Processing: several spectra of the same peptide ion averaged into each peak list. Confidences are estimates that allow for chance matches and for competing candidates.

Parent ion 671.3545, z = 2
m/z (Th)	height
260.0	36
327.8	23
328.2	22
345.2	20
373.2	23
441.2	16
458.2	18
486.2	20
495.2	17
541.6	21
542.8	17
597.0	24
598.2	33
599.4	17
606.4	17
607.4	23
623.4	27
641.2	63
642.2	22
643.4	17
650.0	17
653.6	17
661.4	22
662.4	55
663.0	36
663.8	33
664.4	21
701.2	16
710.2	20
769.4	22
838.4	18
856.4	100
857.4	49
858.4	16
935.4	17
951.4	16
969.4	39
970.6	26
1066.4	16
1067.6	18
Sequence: MGALISKPHMEK
Probability correct: 0.99
Alternative assignments: none close
PTMs: none; Monoisotopic mass: 1340.6945 Da; Matched intensity: 58%; Cleavages seen: 8 of 11; Source protein: 4-trimethylaminobutyraldehyde dehydrogenase A (aldh9a1a, Q7ZVB2); Location: 341-352; Organism: Danio rerio; Stretches of unproven order: M1-A3, P8-H9
What each peak is:
* 641.2 = y5
* 769.4 = y6
* 856.4 = y7
* 969.4 = y8
* 260.0 = b3
* 373.2 = b4
* 486.2 = b5
* 701.2 = b7
* 935.4 = b9
* 1066.4 = b10
* 598.2 = b11(2+)
* 838.4 = y7-H2O
* 951.4 = y8-H2O
* 345.2 = a4
* 458.2 = a5
* 662.4 = p-H2O(2+)
* 642.2 = y5 M+1
* 857.4 = y7 M+1
* 970.6 = y8 M+1

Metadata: Organism(s): Danio rerio. Precursor fragmentation: CID. Fragment tolerance: 0.5 m/z.